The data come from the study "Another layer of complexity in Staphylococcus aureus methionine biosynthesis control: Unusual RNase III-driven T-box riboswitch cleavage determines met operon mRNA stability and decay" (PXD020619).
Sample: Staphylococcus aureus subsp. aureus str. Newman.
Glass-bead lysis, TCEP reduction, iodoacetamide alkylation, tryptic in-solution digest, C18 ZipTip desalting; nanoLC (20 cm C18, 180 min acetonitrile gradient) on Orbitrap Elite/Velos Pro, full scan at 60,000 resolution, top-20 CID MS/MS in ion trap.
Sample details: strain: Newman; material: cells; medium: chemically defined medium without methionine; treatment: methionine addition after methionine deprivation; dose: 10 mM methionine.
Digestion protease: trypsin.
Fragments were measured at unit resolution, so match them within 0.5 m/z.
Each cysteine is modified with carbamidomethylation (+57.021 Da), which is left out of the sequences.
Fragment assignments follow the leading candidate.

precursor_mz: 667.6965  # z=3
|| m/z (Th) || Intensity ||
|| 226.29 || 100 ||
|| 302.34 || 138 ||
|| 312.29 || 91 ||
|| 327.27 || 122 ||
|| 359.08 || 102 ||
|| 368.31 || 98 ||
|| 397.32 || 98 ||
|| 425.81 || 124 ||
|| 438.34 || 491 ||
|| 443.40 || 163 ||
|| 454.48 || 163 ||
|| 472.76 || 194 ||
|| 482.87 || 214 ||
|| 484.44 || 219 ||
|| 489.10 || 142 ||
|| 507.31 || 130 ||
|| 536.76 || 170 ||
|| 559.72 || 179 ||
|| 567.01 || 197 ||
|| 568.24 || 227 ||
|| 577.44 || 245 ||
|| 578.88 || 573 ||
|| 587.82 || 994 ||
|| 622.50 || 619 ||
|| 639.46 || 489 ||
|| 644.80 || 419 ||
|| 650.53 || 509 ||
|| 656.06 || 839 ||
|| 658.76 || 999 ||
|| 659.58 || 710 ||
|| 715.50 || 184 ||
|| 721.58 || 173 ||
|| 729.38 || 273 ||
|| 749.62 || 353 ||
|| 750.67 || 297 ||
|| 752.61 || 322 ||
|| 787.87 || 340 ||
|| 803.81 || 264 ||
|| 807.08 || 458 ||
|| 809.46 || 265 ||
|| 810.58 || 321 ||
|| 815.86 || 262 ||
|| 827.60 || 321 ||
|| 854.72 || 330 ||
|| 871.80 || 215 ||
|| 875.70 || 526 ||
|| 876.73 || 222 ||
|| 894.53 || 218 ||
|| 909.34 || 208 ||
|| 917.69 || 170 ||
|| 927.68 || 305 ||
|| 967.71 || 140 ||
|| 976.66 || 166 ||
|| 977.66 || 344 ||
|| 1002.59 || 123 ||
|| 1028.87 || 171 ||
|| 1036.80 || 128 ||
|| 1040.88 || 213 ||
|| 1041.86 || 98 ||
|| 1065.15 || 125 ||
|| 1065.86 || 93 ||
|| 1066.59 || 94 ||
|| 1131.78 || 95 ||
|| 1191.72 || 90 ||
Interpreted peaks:
y2 +AK[Label:13C(6)15N(2)]: 226.29
y6: 622.50
y7 +V: 721.58
y9 +PG: 875.70
y9^2: 438.34
y12^2 +PDS: 587.82
y13^2 +L: 644.80
y15^2 +LG: 729.38
y17^2 +AT: 815.86
b6: 443.40
b10: 827.60
b18^2: 803.81
b8-H2O: 639.46
b10-H2O: 809.46
y9 13C: 876.73
Best hit: AGSGVATLGLPDSPGVPEGIAK[Label:13C(6)15N(2)] (confidence 90%)
Chemical formula: C81[13C]6H145N21[15N]2O30 | Intensity explained: 32% | Backbone bonds with an ion: 10 of 21 | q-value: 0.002 | From protein: Glutamate-1-semialdehyde 2,1-aminomutase 1 (hemL1, A6QHK1) | Location: 155-176 | Organism: Staphylococcus aureus